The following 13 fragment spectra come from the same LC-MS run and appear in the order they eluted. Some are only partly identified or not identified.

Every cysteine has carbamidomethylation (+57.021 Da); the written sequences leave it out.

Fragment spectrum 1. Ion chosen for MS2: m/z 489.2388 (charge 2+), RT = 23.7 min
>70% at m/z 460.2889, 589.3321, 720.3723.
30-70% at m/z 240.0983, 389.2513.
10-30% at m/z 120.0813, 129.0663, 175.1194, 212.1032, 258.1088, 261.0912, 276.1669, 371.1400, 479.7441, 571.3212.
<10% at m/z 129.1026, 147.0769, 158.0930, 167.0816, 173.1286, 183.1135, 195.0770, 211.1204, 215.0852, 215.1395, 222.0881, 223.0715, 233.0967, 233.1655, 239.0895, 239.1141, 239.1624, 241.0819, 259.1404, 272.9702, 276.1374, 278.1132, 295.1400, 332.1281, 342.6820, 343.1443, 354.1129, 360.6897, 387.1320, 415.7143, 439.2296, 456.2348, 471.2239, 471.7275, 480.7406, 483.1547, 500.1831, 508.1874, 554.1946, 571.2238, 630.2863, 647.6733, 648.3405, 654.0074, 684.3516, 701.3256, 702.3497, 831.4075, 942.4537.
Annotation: y1 at 175.1194; y2 at 276.1669; y3 at 389.2513; y4 at 460.2889; y5 at 589.3321; y6 at 720.3723; y6++ at 360.6897; b2 at 258.1088; y1-NH3 at 158.0930; y2-NH3 at 259.1404; y5-H2O at 571.3212; y7-NH3 at 831.4075; y7-H2O++ at 415.7143; b2-H2O at 240.0983; b2-NH3 at 241.0819; b3-H2O at 371.1400; b4-H2O at 500.1831; b5-H2O at 571.2238; int LT at 215.1395; int ME-CO at 233.0967; int ME at 261.0912; int MEA at 332.1281
Candidate peptides:
1) Q(+0.98)QMEALTR (85%)
2) QQ(+0.98)MEALTR (10%)
The site of the modification is ambiguous.
Monoisotopic mass: 976.4648 Da
Backbone bonds with an ion: 6 of 7
Species: Homo sapiens
Residues whose order the peaks leave open: Q1-Q2

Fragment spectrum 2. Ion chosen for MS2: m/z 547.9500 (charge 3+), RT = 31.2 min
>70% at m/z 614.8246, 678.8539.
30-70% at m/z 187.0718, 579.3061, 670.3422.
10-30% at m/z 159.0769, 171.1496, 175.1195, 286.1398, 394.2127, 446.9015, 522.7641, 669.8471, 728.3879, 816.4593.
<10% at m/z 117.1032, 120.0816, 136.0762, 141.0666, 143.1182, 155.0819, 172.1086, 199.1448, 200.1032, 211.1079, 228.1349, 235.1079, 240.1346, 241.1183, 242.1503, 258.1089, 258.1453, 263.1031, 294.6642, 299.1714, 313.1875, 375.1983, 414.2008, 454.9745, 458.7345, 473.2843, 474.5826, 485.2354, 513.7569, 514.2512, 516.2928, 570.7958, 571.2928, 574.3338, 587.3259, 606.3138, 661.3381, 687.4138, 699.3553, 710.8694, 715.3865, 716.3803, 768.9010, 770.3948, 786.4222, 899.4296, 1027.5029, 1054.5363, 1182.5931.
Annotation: y1 at 175.1195; y3 at 375.1983; y5++ at 294.6642; y6 at 716.3803; y7++ at 394.2127; y8++ at 458.7345; y9++ at 522.7641; y10++ at 579.3061; y11++ at 614.8246; y12++ at 678.8539; y13++ at 728.3879; b2 at 187.0718; b3 at 286.1398; b4 at 414.2008; b5 at 485.2354; b13++ at 669.8471; y5-NH3 at 571.2928; y6-NH3 at 699.3553; y7-NH3 at 770.3948; y8-NH3 at 899.4296; y9-NH3 at 1027.5029; y9-H2O++ at 513.7569; y9-NH3++ at 514.2512; y10-NH3++ at 570.7958; y11-NH3++ at 606.3138; y12-NH3++ at 670.3422; a2 at 159.0769; a3 at 258.1453; int QA-CO at 172.1086; int QA at 200.1032; int VQ at 228.1349; int LQ at 242.1503; int QE at 258.1089; int AVQ at 299.1714; int QAL at 313.1875
Candidate peptides:
1) DAVQALQEAQGRAER (99%)
Monoisotopic mass: 1640.8230 Da
Backbone bonds with an ion: 12 of 14
Species: Homo sapiens
Residues whose order the peaks leave open: D1-A2, G11-R12

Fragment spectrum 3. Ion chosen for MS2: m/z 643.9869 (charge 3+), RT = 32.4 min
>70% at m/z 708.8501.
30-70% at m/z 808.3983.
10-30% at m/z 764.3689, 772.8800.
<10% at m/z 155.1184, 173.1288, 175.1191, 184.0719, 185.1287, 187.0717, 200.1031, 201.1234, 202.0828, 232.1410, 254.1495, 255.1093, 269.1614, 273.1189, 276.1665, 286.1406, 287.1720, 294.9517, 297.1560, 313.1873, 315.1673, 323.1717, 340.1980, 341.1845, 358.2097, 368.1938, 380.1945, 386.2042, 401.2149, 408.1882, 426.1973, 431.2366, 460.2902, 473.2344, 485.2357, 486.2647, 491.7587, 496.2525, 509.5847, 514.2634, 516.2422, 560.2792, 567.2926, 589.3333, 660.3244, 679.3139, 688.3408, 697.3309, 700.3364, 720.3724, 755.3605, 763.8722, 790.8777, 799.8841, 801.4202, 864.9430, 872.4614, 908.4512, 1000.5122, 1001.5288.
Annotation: y1 at 175.1191; y2 at 276.1665; y4 at 460.2902; y5 at 589.3333; y6 at 720.3724; y9++ at 567.2926; y11++ at 660.3244; y12++ at 708.8501; y13++ at 772.8800; y14++ at 808.3983; y15++ at 864.9430; y16++ at 908.4512; b3 at 202.0828; b4 at 315.1673; b5 at 386.2042; b6 at 514.2634; y12-NH3++ at 700.3364; y13-H2O++ at 763.8722; y13-NH3++ at 764.3689; y14-NH3++ at 799.8841; b3-H2O at 184.0719; b4-H2O at 297.1560; b5-H2O at 368.1938; b6-H2O at 496.2525; a4 at 287.1720; a5 at 358.2097; a6 at 486.2647; int SL-CO at 173.1288; int LA at 185.1287; int AQ at 200.1031; int SL at 201.1234; int LAQ at 313.1873; int PADRQ(+0.98)Q at 697.3309
Candidate peptides:
1) GGSLAQPADRQ(+0.98)QMEALTR (55%)
2) GGSLAQPADRQQ(+0.98)MEALTR (45%)
The site of the modification is ambiguous.
Species: Homo sapiens
Another precursor seems to contribute: DAVQALQEAQGR (2+), giving b2 at 187.0717; y2 at 232.1410; b3 at 286.1406; y4 at 431.2366; b5 at 485.2357; y5 at 560.2792; y6 at 688.3408; y7 at 801.4202; y8 at 872.4614

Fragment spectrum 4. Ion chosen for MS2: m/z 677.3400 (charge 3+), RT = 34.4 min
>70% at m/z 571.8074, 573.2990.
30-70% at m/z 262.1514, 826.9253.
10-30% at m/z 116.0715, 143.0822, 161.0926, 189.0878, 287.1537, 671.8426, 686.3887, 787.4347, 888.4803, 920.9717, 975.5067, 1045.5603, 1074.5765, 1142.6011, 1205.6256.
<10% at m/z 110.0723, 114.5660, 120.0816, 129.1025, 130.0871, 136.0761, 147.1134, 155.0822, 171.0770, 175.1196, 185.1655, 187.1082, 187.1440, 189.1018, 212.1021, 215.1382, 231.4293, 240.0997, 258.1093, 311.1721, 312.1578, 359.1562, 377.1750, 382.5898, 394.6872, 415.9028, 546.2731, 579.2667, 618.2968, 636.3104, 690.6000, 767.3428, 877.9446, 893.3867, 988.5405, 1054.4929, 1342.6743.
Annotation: y1 at 175.1196; y2 at 262.1514; y3 at 377.1750; y5 at 573.2990; y5++ at 287.1537; y6 at 686.3887; y7 at 787.4347; y8 at 888.4803; y9 at 975.5067; y10 at 1074.5765; y11 at 1205.6256; y12 at 1342.6743; y12++ at 671.8426; y17++ at 920.9717; b2 at 189.0878; b10 at 1054.4929; b16++ at 826.9253; b2-H2O at 171.0770; b3-H2O at 258.1093; b4-H2O at 359.1562; a2 at 161.0926; int VS at 187.1082; int TL-CO at 187.1440; int PN at 212.1021; int TL at 215.1382; int PNV at 311.1721; int PVD at 312.1578; H immonium at 110.0723
Candidate peptides:
1) STSTPNVHMVSTTLPVDSR via the M+1 peak (90%)
Monoisotopic mass: 2027.9946 Da
Backbone bonds with an ion: 12 of 18
Species: Homo sapiens
Residues whose order the peaks leave open: S1-T2, S3-V7, P15-V16

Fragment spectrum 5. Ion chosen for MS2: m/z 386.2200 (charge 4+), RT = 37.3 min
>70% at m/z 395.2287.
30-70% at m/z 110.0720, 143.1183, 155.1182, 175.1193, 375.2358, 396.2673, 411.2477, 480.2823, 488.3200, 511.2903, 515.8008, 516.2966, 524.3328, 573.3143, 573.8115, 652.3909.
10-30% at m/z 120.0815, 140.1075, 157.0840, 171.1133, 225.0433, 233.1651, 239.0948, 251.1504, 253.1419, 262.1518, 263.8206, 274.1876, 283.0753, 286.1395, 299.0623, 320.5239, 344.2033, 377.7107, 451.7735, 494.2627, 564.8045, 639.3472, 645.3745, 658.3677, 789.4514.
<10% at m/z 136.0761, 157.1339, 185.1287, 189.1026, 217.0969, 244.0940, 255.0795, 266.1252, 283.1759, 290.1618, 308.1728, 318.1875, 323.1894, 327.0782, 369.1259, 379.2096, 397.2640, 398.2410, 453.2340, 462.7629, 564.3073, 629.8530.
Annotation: y1 at 175.1193; y2 at 274.1876; y3 at 411.2477; y4 at 524.3328; y5 at 652.3909; y6 at 789.4514; y6++ at 395.2287; y6+++ at 263.8206; y7++ at 451.7735; y8++ at 480.2823; y8+++ at 320.5239; y9++ at 515.8008; y9+++ at 344.2033; y10++ at 573.3143; y11++ at 629.8530; y12++ at 658.3677; y5-NH3++ at 318.1875; y10-H2O++ at 564.3073; y10-NH3++ at 564.8045; b5-H2O at 494.2627; int GL-CO at 143.1183; int GL at 171.1133; int DAG at 244.0940; int LH at 251.1504; int HQ at 266.1252; int GLD at 286.1395; int GLH at 308.1728; int LHQ at 379.2096; H immonium at 110.0720; y10++ 13C at 573.8115
Candidate peptides:
1) (+42.01)-LAGLDAGLHQLHVR (99%)
Monoisotopic mass: 1540.8474 Da
Backbone bonds with an ion: 12 of 13
Species: Homo sapiens
Residues whose order the peaks leave open: L1-A2

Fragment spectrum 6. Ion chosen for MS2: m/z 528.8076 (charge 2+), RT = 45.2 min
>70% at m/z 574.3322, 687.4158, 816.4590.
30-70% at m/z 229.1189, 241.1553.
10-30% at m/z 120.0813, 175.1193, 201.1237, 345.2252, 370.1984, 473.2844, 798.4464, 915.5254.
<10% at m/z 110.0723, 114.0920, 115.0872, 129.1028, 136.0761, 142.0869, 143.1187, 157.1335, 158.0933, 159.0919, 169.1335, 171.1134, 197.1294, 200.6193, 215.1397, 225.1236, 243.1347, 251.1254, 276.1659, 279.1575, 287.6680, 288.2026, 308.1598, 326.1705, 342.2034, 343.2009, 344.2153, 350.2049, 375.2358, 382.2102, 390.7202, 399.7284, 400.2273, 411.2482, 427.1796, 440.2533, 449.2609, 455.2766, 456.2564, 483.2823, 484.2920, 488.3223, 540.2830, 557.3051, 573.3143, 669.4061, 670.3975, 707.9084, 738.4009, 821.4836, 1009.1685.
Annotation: y1 at 175.1193; y2 at 288.2026; y3 at 345.2252; y4 at 473.2844; y5 at 574.3322; y5++ at 287.6680; y6 at 687.4158; y6++ at 344.2153; y7 at 816.4590; y8 at 915.5254; b1 at 142.0869; b2 at 241.1553; b3 at 370.1984; b4 at 483.2823; y1-NH3 at 158.0933; y4-H2O at 455.2766; y4-NH3 at 456.2564; y5-NH3 at 557.3051; y5-NH3++ at 279.1575; y6-H2O at 669.4061; y7-H2O at 798.4464; y7-H2O++ at 399.7284; y8-H2O++ at 449.2609; a1 at 114.0920; a3 at 342.2034; int GL-CO at 143.1187; int GL at 171.1134; int LT-H2O at 197.1294; int VE-CO at 201.1237; int LT at 215.1397; int EL-H2O at 225.1236; int VE at 229.1189; int EL at 243.1347; int LTQ at 343.2009
Candidate peptides:
1) (+42.01)-VVELTQGLR (99%)
Monoisotopic mass: 1055.5975 Da
Backbone bonds with an ion: 8 of 8
Species: Homo sapiens
Residues whose order the peaks leave open: none

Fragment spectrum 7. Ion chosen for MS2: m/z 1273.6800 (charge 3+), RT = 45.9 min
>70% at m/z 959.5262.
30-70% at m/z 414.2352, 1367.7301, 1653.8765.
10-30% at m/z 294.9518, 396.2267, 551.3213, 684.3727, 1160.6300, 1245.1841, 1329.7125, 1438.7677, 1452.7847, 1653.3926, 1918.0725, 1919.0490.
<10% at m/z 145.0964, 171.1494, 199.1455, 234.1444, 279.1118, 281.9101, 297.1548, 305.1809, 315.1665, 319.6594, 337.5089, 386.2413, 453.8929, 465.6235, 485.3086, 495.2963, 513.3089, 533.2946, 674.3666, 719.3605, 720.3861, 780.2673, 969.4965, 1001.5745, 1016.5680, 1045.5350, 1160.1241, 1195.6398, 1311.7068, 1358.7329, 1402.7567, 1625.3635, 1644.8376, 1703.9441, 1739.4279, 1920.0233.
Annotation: y2 at 234.1444; y3 at 305.1809; y5 at 533.2946; y10 at 1045.5350; y13 at 1367.7301; y13++ at 684.3727; y14 at 1438.7677; y19 at 1918.0725; y19++ at 959.5262; y23++ at 1160.1241; y24++ at 1195.6398; y25++ at 1245.1841; y27++ at 1358.7329; y29++ at 1452.7847; y34++ at 1653.3926; b2 at 199.1455; b5 at 414.2352; b6 at 513.3089; b15 at 1329.7125; y34-NH3++ at 1644.8376; b5-H2O at 396.2267; b6-H2O at 495.2963; b15-H2O at 1311.7068; a2 at 171.1494; a5 at 386.2413; a6 at 485.3086; int SNI-H2O at 297.1548; int SNI at 315.1665; int PPATIA at 551.3213; y23++ 13C at 1160.6300
Candidate peptides:
1) VVGSAVGSGSITSNIVASNSLPPATIAPPKPASWADIASK via the M+1 peak (50%)
2) VVGSAVGSGSITSN(+0.98)IVASNSLPPATIAPPKPASWADIASK (35%)
3) another sequence or form (15%)
The 1 Da shift has two readings: isotope or deamidation.
Species: Homo sapiens

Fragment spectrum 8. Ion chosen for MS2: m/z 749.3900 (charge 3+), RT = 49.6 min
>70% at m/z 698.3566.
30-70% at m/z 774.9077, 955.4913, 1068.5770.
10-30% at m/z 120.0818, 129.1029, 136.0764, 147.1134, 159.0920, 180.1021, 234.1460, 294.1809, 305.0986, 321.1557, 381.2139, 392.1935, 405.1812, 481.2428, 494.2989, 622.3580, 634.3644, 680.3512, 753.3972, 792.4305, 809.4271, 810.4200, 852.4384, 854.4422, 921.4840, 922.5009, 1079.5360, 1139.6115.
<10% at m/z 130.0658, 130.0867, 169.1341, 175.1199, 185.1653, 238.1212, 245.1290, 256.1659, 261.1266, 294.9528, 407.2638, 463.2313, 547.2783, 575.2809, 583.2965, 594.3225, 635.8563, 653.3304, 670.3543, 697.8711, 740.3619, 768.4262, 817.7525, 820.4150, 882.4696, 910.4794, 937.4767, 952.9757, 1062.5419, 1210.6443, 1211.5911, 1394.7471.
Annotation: y1 at 147.1134; y2 at 234.1460; y3 at 381.2139; y4 at 494.2989; y5 at 622.3580; y6 at 753.3972; y7 at 854.4422; y8 at 955.4913; y9 at 1068.5770; y10 at 1139.6115; y11 at 1210.6443; y13 at 1394.7471; y13++ at 697.8711; y15++ at 774.9077; y18++ at 921.4840; b2 at 261.1266; b4 at 405.1812; b7 at 698.3566; b9 at 852.4384; y1-H2O at 129.1029; y1-NH3 at 130.0867; y8-H2O at 937.4767; b7-H2O at 680.3512; int AAL at 256.1659; int PPV at 294.1809; int PGPSAA at 481.2428; F immonium at 120.0818
Candidate peptides:
1) LM(+15.99)GSPPVPGPSAALTTMQLFSK (99%)
Monoisotopic mass: 2245.1487 Da
Backbone bonds with an ion: 15 of 21
Species: Homo sapiens
Residues whose order the peaks leave open: L1-M2, G3-S4, P5-V7, P8-G9, P10-S11

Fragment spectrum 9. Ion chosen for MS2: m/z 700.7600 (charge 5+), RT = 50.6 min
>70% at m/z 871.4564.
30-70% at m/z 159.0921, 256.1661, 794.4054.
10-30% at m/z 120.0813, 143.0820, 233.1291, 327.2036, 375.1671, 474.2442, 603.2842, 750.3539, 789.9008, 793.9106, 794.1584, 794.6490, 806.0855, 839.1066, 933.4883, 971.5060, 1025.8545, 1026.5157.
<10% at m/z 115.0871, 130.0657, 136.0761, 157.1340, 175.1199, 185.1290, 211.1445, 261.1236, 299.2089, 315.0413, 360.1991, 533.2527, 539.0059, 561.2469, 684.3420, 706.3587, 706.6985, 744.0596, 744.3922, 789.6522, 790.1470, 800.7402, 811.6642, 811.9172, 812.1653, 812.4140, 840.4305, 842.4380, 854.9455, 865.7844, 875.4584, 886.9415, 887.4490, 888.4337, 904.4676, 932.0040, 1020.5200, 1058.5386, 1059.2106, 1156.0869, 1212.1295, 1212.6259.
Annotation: y1 at 175.1199; y3 at 360.1991; y4 at 474.2442; y5 at 603.2842; y6 at 750.3539; y8 at 1026.5157; y14++ at 854.9455; y18+++ at 706.3587; y19+++ at 744.0596; y20+++ at 806.0855; y21+++ at 839.1066; y22+++ at 871.4564; y23+++ at 933.4883; y26+++ at 1058.5386; b2 at 143.0820; b3 at 256.1661; b4 at 327.2036; b8 at 888.4337; b7-H2O at 684.3420; b16-H2O++ at 887.4490; a2 at 115.0871; a4 at 299.2089; int AL-CO at 157.1340; int AL at 185.1290; int PY-CO at 233.1291; int PY at 261.1236; F immonium at 120.0813; Y immonium at 136.0761; W immonium at 159.0921; y18+++ 13C at 706.6985; y19+++ 13C at 744.3922
Candidate peptides:
1) AALAPYN(+0.98)WPVWLGVHDRRAEGLYLFENGQR (85%)
2) AALAPYNWPVWLGVHDRRAEGLYLFENGQR via the M+1 peak (10%)
The 1 Da shift has two readings: isotope or deamidation.
Monoisotopic mass: 3498.7585 Da
Backbone bonds with an ion: 16 of 29
Species: Homo sapiens
Residues whose order the peaks leave open: P5-N7, G13-D16, R17-L22, Y23-L24, G28-Q29

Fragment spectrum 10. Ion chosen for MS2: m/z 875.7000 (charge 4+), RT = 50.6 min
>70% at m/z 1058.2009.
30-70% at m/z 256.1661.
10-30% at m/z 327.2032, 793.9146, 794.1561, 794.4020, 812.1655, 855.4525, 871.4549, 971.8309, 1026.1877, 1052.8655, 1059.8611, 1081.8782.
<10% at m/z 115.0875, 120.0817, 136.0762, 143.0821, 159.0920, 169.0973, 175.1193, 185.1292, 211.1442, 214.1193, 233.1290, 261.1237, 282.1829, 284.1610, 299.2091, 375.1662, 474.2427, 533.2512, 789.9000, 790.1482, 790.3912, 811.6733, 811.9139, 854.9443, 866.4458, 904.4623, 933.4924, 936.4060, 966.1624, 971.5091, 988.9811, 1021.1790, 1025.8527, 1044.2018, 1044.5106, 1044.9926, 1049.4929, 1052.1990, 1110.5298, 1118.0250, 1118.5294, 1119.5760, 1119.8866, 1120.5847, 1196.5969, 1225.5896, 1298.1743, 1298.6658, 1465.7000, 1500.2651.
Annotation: y1 at 175.1193; y4 at 474.2427; y10 at 1196.5969; y14++ at 854.9443; y22+++ at 871.4549; y23+++ at 933.4924; y24+++ at 971.8309; y25+++ at 1026.1877; y27++++ at 811.9139; y28+++ at 1119.8866; b2 at 143.0821; b3 at 256.1661; b4 at 327.2032; y22-NH3++ at 1298.1743; a2 at 115.0875; a4 at 299.2091; int LAP at 282.1829; F immonium at 120.0817; Y immonium at 136.0762; W immonium at 159.0920; y27++++ 13C at 812.1655; y14++ 13C at 855.4525; y22-NH3++ 13C at 1298.6658
Candidate peptides:
1) AALAPYN(+0.98)WPVWLGVHDRRAEGLYLFENGQR (60%)
2) AALAPYNWPVWLGVHDRRAEGLYLFENGQR via the M+1 peak (30%)
The 1 Da shift has two readings: isotope or deamidation.
Species: Homo sapiens

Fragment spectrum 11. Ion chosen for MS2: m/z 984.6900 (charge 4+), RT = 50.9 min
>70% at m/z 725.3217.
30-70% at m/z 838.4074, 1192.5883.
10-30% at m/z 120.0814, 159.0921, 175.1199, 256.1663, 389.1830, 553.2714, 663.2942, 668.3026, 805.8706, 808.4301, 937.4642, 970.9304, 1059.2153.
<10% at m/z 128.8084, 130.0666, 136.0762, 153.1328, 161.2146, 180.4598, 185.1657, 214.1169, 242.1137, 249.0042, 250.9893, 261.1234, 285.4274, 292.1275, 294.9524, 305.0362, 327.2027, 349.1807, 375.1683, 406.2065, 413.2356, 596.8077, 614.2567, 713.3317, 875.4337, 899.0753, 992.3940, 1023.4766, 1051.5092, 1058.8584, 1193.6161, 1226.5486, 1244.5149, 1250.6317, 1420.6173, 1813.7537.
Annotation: y1 at 175.1199; y3 at 349.1807; y4 at 406.2065; y5 at 553.2714; y6 at 668.3026; y7 at 725.3217; y8 at 838.4074; y9 at 937.4642; y12 at 1192.5883; y12++ at 596.8077; b25++ at 1420.6173; y4-NH3 at 389.1830; int GPS at 242.1137; int SFG at 292.1275; F immonium at 120.0814; Y immonium at 136.0762; W immonium at 159.0921
Candidate peptides:
1) GSWEQDFGHPVSQESSWSQEYSFGPSAVLGDFGSSR via the M+1 peak (90%)
Monoisotopic mass: 3933.7143 Da
Backbone bonds with an ion: 10 of 35
Species: Homo sapiens
Residues whose order the peaks leave open: G1-G24, S26-A27

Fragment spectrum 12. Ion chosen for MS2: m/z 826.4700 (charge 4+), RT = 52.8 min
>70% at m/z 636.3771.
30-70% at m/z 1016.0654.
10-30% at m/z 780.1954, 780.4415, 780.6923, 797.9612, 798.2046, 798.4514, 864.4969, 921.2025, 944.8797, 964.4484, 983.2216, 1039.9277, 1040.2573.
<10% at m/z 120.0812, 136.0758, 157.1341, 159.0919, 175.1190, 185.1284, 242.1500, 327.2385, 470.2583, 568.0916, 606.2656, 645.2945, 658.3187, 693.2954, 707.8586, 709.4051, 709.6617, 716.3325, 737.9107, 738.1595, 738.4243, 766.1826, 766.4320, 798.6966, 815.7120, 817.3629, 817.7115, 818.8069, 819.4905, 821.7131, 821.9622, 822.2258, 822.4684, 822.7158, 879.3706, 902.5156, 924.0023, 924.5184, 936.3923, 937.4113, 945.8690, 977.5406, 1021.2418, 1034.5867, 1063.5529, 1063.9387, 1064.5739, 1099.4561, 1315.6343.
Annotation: y1 at 175.1190; y11++ at 636.3771; y19+++ at 738.4243; y21+++ at 818.8069; y22+++ at 864.4969; y24+++ at 921.2025; y25+++ at 944.8797; y26+++ at 983.2216; y28+++ at 1039.9277; y28++++ at 780.1954; b2 at 185.1284; b3 at 242.1500; b5 at 470.2583; b15++ at 797.9612; b19++ at 1016.0654; y7-H2O at 798.4514; y16-NH3++ at 902.5156; a2 at 157.1341; p-H2O++++ at 821.7131; p-NH3++++ at 821.9622; y28++++ 13C at 780.4415; y28++++ 13C2 at 780.6923; y28+++ 13C at 1040.2573
Candidate peptides:
1) LAGLDAGLHQLHVRLHALDTRVVELTQGLR via the M+1 peak (90%)
Monoisotopic mass: 3300.8531 Da
Backbone bonds with an ion: 11 of 29
Species: Homo sapiens
Residues whose order the peaks leave open: L1-A2, G7-L8, Q10-L11, H12-L15, H16-D19, T20-L29

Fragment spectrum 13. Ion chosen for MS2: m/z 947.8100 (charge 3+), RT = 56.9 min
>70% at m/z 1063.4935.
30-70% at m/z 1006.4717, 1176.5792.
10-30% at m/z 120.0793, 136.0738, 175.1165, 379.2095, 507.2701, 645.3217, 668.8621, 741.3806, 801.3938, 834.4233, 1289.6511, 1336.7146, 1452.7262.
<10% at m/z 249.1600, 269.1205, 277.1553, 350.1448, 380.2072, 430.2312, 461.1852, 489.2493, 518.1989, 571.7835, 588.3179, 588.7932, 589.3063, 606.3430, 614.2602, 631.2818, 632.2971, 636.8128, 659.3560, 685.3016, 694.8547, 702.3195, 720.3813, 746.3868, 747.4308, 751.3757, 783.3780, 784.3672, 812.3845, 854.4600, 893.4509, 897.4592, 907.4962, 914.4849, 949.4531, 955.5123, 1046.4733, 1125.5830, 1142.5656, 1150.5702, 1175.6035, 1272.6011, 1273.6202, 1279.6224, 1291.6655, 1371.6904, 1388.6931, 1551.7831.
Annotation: y1 at 175.1165; y3 at 379.2095; y4 at 507.2701; y5 at 606.3430; y6 at 720.3813; y7 at 834.4233; y8 at 949.4531; y9 at 1006.4717; y10 at 1063.4935; y11 at 1176.5792; y11++ at 588.7932; y12++ at 645.3217; y13 at 1452.7262; b4 at 461.1852; b5 at 518.1989; b6 at 631.2818; b7 at 702.3195; b8 at 801.3938; b9 at 914.4849; b11 at 1142.5656; b12 at 1289.6511; b13 at 1388.6931; b14 at 1551.7831; y5-NH3 at 589.3063; y10-NH3 at 1046.4733; y12-NH3++ at 636.8128; b6-NH3 at 614.2602; b7-NH3 at 685.3016; b8-H2O at 783.3780; b8-NH3 at 784.3672; b9-NH3 at 897.4592; b12-NH3 at 1272.6011; b13-NH3 at 1371.6904; int YL-CO at 249.1600; int YL at 277.1553; int LNNF at 489.2493; F immonium at 120.0793; Y immonium at 136.0738
Candidate peptides:
1) MSNQGIAVLNNFVYLIGGDNNVQGFR via the M+1 peak (90%)
Monoisotopic mass: 2839.4075 Da
Backbone bonds with an ion: 20 of 25
Species: Homo sapiens
Residues whose order the peaks leave open: M1-Q4, G24-F25

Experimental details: Species sampled: Homo sapiens. The peptides result from digestion with trypsin. Fragmentation = HCD.